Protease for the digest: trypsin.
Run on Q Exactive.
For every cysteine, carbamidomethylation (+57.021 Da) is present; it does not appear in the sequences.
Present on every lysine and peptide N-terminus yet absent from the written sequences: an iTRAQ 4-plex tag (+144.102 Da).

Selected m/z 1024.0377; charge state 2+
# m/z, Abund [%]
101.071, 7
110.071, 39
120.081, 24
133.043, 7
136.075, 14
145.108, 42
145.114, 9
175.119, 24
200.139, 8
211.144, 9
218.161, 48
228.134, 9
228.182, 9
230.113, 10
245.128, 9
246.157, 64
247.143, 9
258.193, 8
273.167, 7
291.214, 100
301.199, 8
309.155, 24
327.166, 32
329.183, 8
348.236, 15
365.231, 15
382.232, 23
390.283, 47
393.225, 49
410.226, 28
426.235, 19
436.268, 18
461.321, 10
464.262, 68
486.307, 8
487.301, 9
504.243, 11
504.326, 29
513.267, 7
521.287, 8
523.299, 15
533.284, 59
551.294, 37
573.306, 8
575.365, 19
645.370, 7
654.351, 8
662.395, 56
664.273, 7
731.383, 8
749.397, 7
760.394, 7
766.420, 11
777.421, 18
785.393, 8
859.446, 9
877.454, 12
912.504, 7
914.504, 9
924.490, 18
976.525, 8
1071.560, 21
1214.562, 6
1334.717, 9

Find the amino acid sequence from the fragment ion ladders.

The neutral mass is 2046.061 Da for the 2+ precursor at m/z 1024.0377.

From the C-terminus, the y series, with water plus one proton (19.018) as its origin:
y1 291.214: +272.196 = K(+144.10)
y2 390.283: +99.069 = V
y3 504.326: +114.043 = N
y4 575.365: +71.039 = A
y5 662.395: +87.030 = S
y6 777.421: +115.026 = D
y7 924.490: +147.069 = F
y8 1071.560: +147.070 = F
From: last y ion; to: whole peptide (MH+); difference: 975.51 = an unassigned stretch

b ions in order from the N-terminus, measured from a proton (1.007):
b1 246.157: +245.150 = T with the terminal +144.10
b2 393.225: +147.068 = F
b3 464.262: +71.037 = A
b4 551.294: +87.032 = S
b6 749.397: +198.103 = perhaps P + T (order unknown)
b7 877.454: +128.057 = Q
b8 976.525: +99.071 = V

Sequence with mass gaps: TFAS[gap 198.103]QVFFDSANVK.

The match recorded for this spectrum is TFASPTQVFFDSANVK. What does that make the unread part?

The gap of 198.103 is PT, calculated 198.100.
Total: 2046.067 Da calculated, 2046.061 Da from the precursor.

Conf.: 99%
Peak annotations: [(101.071, "immonium Q"), (120.081, "immonium F"), (145.108, "intact tag"), (200.139, "internal QV-CO"), (218.161, "a(1)"), (228.134, "internal QV"), (230.113, "internal TQ"), (246.157, "b(1)"), (247.143, "internal VF"), (291.214, "y(1)"), (309.155, "internal PTQ-H2O"), (327.166, "internal PTQ"), (329.183, "internal TQV"), (365.231, "a(2)"), (390.283, "y(2)"), (393.225, "b(2)"), (426.235, "internal PTQV"), (436.268, "a(3)"), (464.262, "b(3)"), (487.301, "y(3)-NH3"), (504.326, "y(3)"), (523.299, "a(4)"), (533.284, "b(4)-H2O"), (551.294, "b(4)"), (573.306, "internal PTQVF"), (575.365, "y(4)"), (645.370, "y(5)-NH3"), (662.395, "y(5)"), (731.383, "b(6)-H2O"), (749.397, "b(6)"), (760.394, "y(6)-NH3"), (777.421, "y(6)"), (859.446, "b(7)-H2O"), (877.454, "b(7)"), (924.490, "y(7)"), (976.525, "b(8)"), (1071.560, "y(8)")]